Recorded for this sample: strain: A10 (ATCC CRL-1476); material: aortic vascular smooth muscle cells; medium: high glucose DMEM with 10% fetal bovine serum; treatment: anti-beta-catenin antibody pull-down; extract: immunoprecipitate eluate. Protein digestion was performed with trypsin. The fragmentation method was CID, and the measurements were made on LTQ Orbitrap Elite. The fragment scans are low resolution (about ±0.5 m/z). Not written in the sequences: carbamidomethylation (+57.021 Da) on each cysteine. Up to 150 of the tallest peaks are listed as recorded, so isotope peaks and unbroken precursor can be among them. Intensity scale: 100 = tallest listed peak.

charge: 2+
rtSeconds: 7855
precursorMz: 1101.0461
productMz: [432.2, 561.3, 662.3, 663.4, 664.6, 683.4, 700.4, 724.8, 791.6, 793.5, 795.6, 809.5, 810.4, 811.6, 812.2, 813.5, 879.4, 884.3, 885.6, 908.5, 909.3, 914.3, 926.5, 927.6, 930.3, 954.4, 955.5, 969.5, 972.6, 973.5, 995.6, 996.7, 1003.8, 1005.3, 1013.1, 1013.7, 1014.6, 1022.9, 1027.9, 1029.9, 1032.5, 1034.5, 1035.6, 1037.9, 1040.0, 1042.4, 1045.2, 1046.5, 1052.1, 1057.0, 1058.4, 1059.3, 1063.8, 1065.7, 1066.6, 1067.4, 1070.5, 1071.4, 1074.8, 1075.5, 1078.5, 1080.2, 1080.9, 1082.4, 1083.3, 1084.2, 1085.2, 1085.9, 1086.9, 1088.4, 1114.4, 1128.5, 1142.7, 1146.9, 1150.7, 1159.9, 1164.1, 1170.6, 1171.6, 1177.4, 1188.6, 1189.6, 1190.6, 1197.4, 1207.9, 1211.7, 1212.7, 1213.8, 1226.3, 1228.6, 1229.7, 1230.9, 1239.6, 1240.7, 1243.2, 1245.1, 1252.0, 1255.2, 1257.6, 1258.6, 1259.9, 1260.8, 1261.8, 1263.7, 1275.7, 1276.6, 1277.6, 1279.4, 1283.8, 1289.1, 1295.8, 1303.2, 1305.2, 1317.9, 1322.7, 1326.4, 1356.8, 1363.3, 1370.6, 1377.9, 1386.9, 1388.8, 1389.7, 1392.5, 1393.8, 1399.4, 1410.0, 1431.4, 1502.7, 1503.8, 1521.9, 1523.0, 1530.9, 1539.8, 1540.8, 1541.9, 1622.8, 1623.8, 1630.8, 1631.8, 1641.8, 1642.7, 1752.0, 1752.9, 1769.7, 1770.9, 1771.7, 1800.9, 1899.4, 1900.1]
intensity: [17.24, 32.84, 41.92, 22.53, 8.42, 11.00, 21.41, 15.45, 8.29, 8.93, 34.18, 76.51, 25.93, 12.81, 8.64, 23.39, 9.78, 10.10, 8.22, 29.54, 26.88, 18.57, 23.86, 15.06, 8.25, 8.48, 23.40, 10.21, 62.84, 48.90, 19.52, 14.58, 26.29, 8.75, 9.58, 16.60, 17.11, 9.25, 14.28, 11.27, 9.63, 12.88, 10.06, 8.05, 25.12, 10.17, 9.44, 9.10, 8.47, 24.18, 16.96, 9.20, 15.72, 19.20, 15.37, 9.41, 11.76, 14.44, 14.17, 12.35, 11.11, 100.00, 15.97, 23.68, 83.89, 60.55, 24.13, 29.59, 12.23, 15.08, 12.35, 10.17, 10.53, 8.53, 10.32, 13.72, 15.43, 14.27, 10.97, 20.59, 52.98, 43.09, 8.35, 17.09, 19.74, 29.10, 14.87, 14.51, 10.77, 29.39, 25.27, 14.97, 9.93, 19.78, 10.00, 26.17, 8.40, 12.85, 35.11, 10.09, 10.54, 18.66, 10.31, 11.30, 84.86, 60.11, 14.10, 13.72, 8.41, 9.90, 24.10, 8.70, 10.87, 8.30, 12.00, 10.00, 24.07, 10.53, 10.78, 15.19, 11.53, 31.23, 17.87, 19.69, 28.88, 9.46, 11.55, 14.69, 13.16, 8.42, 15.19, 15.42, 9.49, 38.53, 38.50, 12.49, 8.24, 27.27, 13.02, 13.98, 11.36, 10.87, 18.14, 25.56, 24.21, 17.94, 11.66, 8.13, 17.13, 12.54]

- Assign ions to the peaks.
  * 432.2 = y3
* 561.3 = y4
* 662.3 = y5
* 809.5 = y6
* 972.6 = y7
* 1188.6 = y9
* 1275.7 = y10
* 1388.8 = y11
* 1630.8 = y13
* 1065.7 = y17 2+
* 700.4 = b6
* 813.5 = b7
* 1013.7 = b9
* 1539.8 = b13
* 1170.6 = y9-H2O
* 1370.6 = y11-H2O
* 795.6 = b7-H2O
* 995.6 = b9-H2O
* 1211.7 = b11-H2O
* 1622.8 = b14-H2O
* 1752.0 = b15-H2O
* 663.4 = y5 isotope
* 810.4 = y6 isotope
* 973.5 = y7 isotope
* 996.7 = b9-H2O isotope
* 1171.6 = y9-H2O isotope
* 1189.6 = y9 isotope
* 1212.7 = b11-H2O isotope
* 1276.6 = y10 isotope
* 1389.7 = y11 isotope
* 1540.8 = b13 isotope
* 1631.8 = y13 isotope

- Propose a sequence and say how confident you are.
  1) ALTVWELISSEYFTEEQR [0.99]

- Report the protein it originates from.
  Plectin (Plec, P30427), residues 3390 to 3407 (shared; other genes: 1).

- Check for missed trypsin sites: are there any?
  It has none.